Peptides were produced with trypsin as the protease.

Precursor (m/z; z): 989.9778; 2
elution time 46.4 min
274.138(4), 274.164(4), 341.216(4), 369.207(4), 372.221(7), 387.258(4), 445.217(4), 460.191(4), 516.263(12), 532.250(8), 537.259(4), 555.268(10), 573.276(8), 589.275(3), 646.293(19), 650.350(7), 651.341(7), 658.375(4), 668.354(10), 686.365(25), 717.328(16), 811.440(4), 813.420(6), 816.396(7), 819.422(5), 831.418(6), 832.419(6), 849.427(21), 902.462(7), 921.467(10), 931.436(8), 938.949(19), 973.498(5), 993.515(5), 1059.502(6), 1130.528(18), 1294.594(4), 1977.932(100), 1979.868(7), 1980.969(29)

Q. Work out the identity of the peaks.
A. 274.138 = b3; 369.207 = b4-H2O; 372.221 = y3; 516.263 = b5; 532.250 = y4; 555.268 = b6-H2O; 573.276 = b6; 589.275 = y5; 646.293 = y6; 658.375 = a7; 668.354 = b7-H2O; 686.365 = b7; 717.328 = y7; 816.396 = y8; 831.418 = b8-H2O; 832.419 = b8-H2O 13C; 849.427 = b8; 902.462 = b9-H2O; 973.498 = b10-H2O; 1130.528 = y12

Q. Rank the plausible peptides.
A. ATTIEGLYAAGDVAGGC(+57.02)PQK
ID confidence: near certain

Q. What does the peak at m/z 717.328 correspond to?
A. m/z 717.328 corresponds to y7, i.e. the last 7 residues (AGGCPQK), charge 1+.

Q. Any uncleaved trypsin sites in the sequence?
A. None present.

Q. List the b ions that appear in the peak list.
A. b3, b5, b6, b7 and b8.

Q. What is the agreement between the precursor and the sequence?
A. Calc. m/z 989.9806, error -2.8 ppm.